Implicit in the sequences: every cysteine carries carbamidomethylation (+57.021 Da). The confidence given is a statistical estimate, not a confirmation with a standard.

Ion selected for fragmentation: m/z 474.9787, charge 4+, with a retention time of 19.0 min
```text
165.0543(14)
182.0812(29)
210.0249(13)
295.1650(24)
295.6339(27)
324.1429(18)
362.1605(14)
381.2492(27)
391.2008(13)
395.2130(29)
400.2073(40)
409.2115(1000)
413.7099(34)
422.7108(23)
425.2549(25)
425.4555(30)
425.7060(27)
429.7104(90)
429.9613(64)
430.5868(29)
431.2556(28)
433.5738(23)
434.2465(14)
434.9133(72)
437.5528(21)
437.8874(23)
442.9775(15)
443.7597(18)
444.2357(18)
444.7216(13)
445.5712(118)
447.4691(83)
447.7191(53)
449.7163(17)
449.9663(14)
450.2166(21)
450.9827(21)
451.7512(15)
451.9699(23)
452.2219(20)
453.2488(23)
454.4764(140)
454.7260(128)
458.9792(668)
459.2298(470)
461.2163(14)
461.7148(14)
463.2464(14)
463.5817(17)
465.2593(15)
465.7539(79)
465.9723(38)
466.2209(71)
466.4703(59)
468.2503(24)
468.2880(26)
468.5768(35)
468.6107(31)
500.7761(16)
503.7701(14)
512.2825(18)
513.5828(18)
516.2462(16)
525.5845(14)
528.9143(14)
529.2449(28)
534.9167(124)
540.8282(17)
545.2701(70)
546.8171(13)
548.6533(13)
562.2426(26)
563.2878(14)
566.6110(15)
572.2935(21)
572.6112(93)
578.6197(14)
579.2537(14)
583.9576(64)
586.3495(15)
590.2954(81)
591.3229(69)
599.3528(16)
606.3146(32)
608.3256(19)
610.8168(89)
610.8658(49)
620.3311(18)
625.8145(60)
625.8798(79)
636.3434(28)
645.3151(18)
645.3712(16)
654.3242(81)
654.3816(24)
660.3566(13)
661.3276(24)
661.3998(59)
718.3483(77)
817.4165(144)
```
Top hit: M[Oxidation]GKQEGATKGLGGSM[Oxidation]HIY (90%)
Elemental formula: C79H129N23O27S2
Calculated mass: 1895.8870 Da
Cleavages seen: 9 of 17
Protein: Pyruvate dehydrogenase E1 component subunit alpha (CHLRE_07g337650v5, A0A2K3DKC3)
Species: Chlamydomonas reinhardtii
Residues the ladder does not order: G2-Q4, T8-G12, G13-S14, M15-H16
Fragment annotation: y1 (182.08), y2 (295.17), b5++ (295.63), b6++ (324.14), y6++ (362.16), precursor-CH4SO++++ (458.98), precursor-CH4SO++++ 13C (459.23), b4 (461.22), b16+++ (534.92), b17+++ (572.61), y4 (579.25), y17+++ (583.96), y11++ (590.30), y12++ (625.81), y13-H2O++ (645.32), y13++ (654.32)

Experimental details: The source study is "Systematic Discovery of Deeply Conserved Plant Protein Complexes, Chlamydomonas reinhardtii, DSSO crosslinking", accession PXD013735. Origin (species): Chlamydomonas reinhardtii. Native lysate fractionated on BioSep SEC-s-4000; fractions crosslinked with 0.5 mM DSSO for 1 h, ultrafiltered, reduced/alkylated, digested with trypsin or chymotrypsin, C18 desalted; Orbitrap Fusion Lumos, 135 min data-dependent MS2 (CID) and MS3 (HCD) crosslink method. Sample conditions: run type: fraction series; strain: UTEX 90; material: whole-cell native extract; treatment: DSSO crosslinking (0.5 mM, 1 hour); extract: size exclusion chromatography fraction of native extract; fraction: SEC fraction 14. Protein cleavage by chymotrypsin. For these measurements the instrument was Orbitrap Fusion Lumos and fragmentation was done by CID.